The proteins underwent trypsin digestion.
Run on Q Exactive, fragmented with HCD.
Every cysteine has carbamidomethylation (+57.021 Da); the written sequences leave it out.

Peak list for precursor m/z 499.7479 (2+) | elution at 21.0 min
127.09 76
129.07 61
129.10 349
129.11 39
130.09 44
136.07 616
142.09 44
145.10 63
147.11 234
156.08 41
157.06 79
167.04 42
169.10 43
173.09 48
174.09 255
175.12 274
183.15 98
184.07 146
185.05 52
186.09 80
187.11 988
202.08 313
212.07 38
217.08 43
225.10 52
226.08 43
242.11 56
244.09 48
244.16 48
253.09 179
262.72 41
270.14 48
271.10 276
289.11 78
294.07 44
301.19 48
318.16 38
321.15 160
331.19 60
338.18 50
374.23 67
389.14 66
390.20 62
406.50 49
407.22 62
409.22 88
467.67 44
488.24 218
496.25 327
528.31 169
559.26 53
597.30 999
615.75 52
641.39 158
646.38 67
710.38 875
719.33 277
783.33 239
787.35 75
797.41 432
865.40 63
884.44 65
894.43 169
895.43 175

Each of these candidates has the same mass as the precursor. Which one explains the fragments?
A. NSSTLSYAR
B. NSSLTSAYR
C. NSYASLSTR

B: NSSLTSAYR.

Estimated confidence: 0.99
Identified fragments:
175.12: y1
338.18: y2
409.22: y3
496.25: y4
597.30: y5
710.38: y6
797.41: y7
884.44: y8
202.08: b2
289.11: b3
321.15: y2-NH3
390.20: y7-H2O²⁺
184.07: b2-H2O
185.05: b2-NH3
271.10: b3-H2O
174.09: a2
136.07: Y immonium